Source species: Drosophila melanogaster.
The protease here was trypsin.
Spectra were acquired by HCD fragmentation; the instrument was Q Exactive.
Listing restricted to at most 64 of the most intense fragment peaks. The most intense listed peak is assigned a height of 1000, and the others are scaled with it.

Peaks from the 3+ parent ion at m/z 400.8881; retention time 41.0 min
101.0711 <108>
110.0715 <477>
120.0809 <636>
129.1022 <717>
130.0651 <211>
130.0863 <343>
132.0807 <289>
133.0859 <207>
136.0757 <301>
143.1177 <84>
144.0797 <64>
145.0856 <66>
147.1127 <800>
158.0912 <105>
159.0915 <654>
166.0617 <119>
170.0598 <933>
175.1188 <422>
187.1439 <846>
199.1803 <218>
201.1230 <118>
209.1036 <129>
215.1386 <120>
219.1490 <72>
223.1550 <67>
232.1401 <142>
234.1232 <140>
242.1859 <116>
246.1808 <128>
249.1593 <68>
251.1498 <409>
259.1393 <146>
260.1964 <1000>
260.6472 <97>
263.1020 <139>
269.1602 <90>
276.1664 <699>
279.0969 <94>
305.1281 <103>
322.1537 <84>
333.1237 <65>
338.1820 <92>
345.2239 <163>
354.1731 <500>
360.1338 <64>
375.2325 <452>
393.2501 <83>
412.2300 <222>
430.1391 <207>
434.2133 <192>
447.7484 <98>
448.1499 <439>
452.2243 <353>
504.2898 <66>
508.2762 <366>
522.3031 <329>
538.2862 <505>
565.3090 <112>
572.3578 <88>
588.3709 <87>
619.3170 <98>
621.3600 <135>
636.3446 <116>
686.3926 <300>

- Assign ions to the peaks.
  175.1188 [y1 +R] | 276.1664 [y2 +T] | 375.2325 [y3 +V] | 522.3031 [y4 +F] | 636.3446 [y5 +N] | 251.1498 [b2 +LH] | 338.1820 [b3 +S] | 452.2243 [b4 +N] | 565.3090 [b5 +I] | 158.0912 [y1-NH3] | 259.1393 [y2-NH3] | 504.2898 [y4-H2O] | 619.3170 [y5-NH3] | 434.2133 [b4-H2O] | 223.1550 [a2] | 110.0715 [immonium H] | 120.0809 [immonium F]

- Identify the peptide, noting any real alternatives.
  LHSNINFVTR 99%

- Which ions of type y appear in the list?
  y1, y2, y3, y4 and y5.

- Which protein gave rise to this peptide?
  Rabaptin-5-associated exchange factor for Rab5 (Rabex-5, Q9W0H9), residues 334 to 343.

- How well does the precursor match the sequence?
  Theoretical m/z 400.8876; mass error +1.1 ppm.

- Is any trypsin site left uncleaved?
  No missed cleavages.